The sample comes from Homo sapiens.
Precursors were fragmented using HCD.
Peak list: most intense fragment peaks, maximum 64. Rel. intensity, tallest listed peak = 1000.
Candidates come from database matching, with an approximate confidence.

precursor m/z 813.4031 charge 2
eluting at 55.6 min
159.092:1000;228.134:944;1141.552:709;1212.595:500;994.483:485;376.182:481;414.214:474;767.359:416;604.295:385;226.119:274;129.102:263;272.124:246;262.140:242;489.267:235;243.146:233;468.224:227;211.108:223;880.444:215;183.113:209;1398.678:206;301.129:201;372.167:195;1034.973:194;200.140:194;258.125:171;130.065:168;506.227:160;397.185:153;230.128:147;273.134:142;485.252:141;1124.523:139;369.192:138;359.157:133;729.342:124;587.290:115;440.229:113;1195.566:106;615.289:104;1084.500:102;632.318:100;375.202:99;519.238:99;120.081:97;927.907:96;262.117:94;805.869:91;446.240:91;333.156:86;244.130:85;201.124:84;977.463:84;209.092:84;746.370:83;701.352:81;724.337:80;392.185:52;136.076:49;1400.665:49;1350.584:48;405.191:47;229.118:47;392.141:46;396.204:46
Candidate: LNWAFNLYDINKD (about even, 50%); LNWAFNLYDLNKD (about even, 50%)
Leucine and isoleucine cannot be told apart here.
Observed mass: 1624.792 Da
Fragment assignments (top candidate): 120.081 (imm F), 136.076 (imm Y), 159.092 (imm W), 200.140 (a2+), 201.124 (internal DI-CO), 211.108 (b2-NH3+), 228.134 (b2+), 229.118 (internal DI), 230.128 (internal WA-CO), 243.146 (internal NK), 244.130 (y2-H2O+), 258.125 (internal WA), 262.117 (internal FN), 262.140 (y2+), 273.134 (internal NW-CO), 301.129 (internal NW), 333.156 (internal AFN), 359.157 (y3-NH3+), 372.167 (internal NWA), 375.202 (internal FNL), 376.182 (y3+), 392.185 (internal LYD), 396.204 (b3-H2O+), 397.185 (b3-NH3+), 405.191 (internal WAF), 414.214 (b3+), 446.240 (internal AFNL), 468.224 (b4-NH3+), 485.252 (b4+), 489.267 (y4+), 506.227 (internal NLYD), 519.238 (internal NWAF), 604.295 (y5+), 615.289 (b5-NH3+), 632.318 (b5+), 729.342 (b6-NH3+), 746.370 (b6+), 767.359 (y6+), 880.444 (y7+), 977.463 (y8-NH3+), 994.483 (y8+), 1124.523 (y9-NH3+), 1141.552 (y9+), 1195.566 (y10-NH3+), 1212.595 (y10+), 1398.678 (y11+)